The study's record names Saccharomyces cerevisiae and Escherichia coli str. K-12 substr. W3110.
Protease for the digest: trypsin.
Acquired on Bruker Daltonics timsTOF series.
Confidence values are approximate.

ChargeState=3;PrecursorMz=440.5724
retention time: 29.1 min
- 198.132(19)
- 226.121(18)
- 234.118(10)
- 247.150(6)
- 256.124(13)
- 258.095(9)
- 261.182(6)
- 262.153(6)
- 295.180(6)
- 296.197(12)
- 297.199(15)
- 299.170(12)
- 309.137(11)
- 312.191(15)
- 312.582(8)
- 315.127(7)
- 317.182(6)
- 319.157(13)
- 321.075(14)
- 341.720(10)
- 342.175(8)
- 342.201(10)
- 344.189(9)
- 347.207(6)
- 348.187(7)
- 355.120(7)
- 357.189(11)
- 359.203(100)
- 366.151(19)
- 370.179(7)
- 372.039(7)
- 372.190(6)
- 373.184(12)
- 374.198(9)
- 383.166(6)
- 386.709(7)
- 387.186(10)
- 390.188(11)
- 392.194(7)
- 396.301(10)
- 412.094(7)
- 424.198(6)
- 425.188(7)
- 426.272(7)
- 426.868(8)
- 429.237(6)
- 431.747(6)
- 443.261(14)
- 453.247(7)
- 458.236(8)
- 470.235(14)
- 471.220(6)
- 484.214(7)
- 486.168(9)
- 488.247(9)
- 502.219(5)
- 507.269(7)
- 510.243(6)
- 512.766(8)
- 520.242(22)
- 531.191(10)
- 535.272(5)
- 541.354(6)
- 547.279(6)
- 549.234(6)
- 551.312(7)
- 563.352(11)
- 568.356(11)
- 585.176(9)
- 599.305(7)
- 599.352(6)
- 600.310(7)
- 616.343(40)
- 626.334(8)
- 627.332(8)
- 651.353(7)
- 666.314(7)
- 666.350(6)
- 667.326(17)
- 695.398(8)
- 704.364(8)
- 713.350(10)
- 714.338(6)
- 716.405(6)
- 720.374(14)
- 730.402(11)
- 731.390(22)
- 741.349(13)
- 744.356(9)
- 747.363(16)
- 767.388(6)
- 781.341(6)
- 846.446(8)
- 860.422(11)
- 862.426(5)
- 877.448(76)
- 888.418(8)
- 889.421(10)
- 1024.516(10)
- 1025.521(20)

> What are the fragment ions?
* 262.153 = y2+
* 296.197 = b3+
* 342.175 = y3-NH3+
* 357.189 = y6-NH3++
* 359.203 = y3+
* 372.190 = NKE internal
* 443.261 = b4+
* 470.235 = y4-H2O+
* 471.220 = y4-NH3+
* 488.247 = y4+
* 512.766 = y8++
* 599.305 = y5-NH3+
* 616.343 = y5+
* 704.364 = b6+
* 713.350 = y6-NH3+
* 860.422 = y7-NH3+
* 877.448 = y7+
* 1024.516 = y8+

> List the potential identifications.
PVVFFNKEPSR
Posterior probability: 99%
Other candidates: none close

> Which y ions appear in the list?
y2, y3, y4, y5, y7 and y8.

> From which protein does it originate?
D-galactose/methyl-galactoside binding periplasmic protein MglB (mglB, P0AEE5, Escherichia coli), residues 109 to 119.